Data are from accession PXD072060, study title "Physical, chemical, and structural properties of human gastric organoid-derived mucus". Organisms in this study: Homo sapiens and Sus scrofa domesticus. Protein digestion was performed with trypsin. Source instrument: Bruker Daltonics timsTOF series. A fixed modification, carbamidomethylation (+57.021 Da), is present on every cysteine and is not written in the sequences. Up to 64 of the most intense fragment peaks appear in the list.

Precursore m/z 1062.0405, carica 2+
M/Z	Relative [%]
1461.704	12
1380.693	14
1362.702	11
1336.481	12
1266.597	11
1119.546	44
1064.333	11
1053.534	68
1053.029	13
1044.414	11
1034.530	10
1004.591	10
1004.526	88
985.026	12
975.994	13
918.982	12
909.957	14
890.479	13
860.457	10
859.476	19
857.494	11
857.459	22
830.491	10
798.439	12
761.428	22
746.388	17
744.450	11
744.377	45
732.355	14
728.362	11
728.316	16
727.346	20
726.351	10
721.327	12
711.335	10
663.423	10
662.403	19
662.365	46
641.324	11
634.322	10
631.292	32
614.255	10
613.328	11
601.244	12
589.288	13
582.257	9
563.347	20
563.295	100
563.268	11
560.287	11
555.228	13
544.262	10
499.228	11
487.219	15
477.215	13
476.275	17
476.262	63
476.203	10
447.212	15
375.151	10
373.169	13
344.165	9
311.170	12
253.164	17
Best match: GVMTNQIIFN[+0.9840]NEVVSPGFR (prob. 0.95)
Mods: deamidation on N10; Elemental formula: C94H147N25O29S; Precursor mass error: +6.9 ppm; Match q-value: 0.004; Protein: Gastric mucin (MUC5AC, O97867); Location: 355-373; Protein's organism: Sus scrofa; Precursor neutral mass: 2122.066 Da
Peak assignments:
| m/z | ion |
|---|---|
| 476.262 | y4 |
| 563.295 | y5 |
| 614.255 | b6-NH3 |
| 631.292 | b6 |
| 662.365 | y6 |
| 726.351 | b7-H2O |
| 727.346 | b7-NH3 |
| 744.377 | b7 |
| 761.428 | y7 |
| 857.459 | b8 |
| 890.479 | y8 |
| 909.957 | y16-NH3²⁺ |
| 1004.526 | b9 |
| 1053.029 | precursor-H2O²⁺ |
| 1053.534 | precursor-NH3²⁺ |
| 1119.546 | b10 |
| 1266.597 | y11 |
| 1461.704 | b13 |